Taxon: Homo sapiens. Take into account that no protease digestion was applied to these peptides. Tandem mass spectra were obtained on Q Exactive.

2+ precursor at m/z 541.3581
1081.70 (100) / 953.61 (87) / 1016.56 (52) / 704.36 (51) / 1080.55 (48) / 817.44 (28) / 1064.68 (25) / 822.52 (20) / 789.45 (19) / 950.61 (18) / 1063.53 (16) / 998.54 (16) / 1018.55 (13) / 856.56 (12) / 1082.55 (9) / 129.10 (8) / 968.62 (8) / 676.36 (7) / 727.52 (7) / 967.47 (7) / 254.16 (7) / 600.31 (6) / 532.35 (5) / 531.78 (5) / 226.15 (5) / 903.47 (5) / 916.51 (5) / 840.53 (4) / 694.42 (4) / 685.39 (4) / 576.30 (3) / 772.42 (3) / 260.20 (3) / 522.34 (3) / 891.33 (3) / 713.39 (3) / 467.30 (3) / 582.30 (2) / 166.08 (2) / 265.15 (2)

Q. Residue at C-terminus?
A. Leucine or isoleucine, symbol L/I.

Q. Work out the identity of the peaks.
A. {"260.20": "y2", "727.52": "y6", "856.56": "y7", "953.61": "y8", "822.52": "b7", "950.61": "b8", "467.30": "b8-NH3 2+", "532.35": "parent-H2O 2+", "694.42": "internal-PEVRLV"}

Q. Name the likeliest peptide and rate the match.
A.
1) KPEVRLVKL - 99%
Another precursor seems to contribute: RPHGQQIVF/2 at m/z 541.30, with b2 254.16, y2 265.15, b5 576.30, b6 704.36, b7 817.44, b8 916.51